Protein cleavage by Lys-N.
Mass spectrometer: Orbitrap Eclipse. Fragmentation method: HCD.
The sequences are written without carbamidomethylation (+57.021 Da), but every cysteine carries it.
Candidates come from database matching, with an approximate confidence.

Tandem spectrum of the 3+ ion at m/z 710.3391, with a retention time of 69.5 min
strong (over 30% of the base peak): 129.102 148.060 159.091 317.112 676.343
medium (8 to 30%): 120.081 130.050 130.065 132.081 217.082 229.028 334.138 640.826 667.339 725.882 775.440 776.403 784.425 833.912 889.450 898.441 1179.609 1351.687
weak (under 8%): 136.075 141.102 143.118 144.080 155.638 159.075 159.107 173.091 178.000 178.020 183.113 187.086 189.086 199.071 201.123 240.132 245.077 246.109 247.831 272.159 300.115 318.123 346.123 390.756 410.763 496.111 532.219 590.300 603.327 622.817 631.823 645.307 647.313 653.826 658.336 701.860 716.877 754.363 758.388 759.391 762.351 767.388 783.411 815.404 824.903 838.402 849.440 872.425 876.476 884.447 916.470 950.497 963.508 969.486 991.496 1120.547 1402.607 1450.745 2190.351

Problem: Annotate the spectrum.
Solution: 148.060 y1, 334.138 y2, 775.440 b6, 963.508 b8, 1179.609 b10, 590.300 b10(2+), 640.826 b11(2+), 1351.687 b12, 676.343 b12(2+), 1450.745 b13, 725.882 b13(2+), 776.403 b14(2+), 833.912 b15(2+), 898.441 b16(2+), 991.496 b17(2+), 130.050 y1-H2O, 631.823 b11-H2O(2+), 667.339 b12-H2O(2+), 716.877 b13-H2O(2+), 767.388 b14-H2O(2+), 824.903 b15-H2O(2+), 889.450 b16-H2O(2+), 173.091 internal TA, 183.113 internal VT-H2O, 189.086 internal TS, 199.071 internal TD-H2O, 201.123 internal VT, 217.082 internal TD, 245.077 internal N(deam)E, 272.159 internal TAV, 346.123 internal TN(deam)E, 120.081 imm(F), 159.091 imm(W)

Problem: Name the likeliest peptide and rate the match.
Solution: KRTFLETSTDTAVTN(deam)EWE
Reliability: 0.99